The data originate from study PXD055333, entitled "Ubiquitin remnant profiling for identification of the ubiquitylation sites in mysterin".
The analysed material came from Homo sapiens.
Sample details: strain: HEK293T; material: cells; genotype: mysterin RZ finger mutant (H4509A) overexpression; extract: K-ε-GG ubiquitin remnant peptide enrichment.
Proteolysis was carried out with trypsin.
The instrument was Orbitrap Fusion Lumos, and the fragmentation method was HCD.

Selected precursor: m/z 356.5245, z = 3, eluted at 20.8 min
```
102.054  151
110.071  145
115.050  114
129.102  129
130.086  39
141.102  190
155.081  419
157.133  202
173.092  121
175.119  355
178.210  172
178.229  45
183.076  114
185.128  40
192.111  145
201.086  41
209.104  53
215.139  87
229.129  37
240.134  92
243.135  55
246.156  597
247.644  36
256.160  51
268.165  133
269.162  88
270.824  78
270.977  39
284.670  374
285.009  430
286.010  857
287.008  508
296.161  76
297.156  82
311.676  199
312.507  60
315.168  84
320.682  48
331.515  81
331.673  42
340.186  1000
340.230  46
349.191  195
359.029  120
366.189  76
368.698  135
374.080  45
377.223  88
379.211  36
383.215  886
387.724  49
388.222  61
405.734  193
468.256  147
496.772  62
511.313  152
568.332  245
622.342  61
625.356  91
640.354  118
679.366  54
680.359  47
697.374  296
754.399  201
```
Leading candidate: EAIEK[GG]HAR
ID confidence: 99%
Close rivals: none in contention
PTMs: a diglycine remnant of ubiquitin on K5; Chemical formula: C44H74N16O15; Theoretical neutral mass: 1066.5520 Da; Error: -0.3 ppm; Intensity explained: 29%; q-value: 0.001; Protein: E3 ubiquitin-protein ligase RNF213 (RNF213, Q63HN8); Protein's organism: Homo sapiens; Measured neutral mass: 1066.552 Da
Fragment matches: [(383.215, "y3"), (246.156, "y2"), (175.119, "y1"), (754.399, "y5"), (102.054, "a1"), (110.071, "immonium H"), (192.111, "y3²⁺"), (368.698, "y5-H2O²⁺"), (173.092, "a2"), (183.076, "b2-H2O"), (625.356, "y4"), (296.161, "b3-H2O"), (366.189, "y3-NH3"), (201.086, "b2"), (229.129, "y2-NH3")]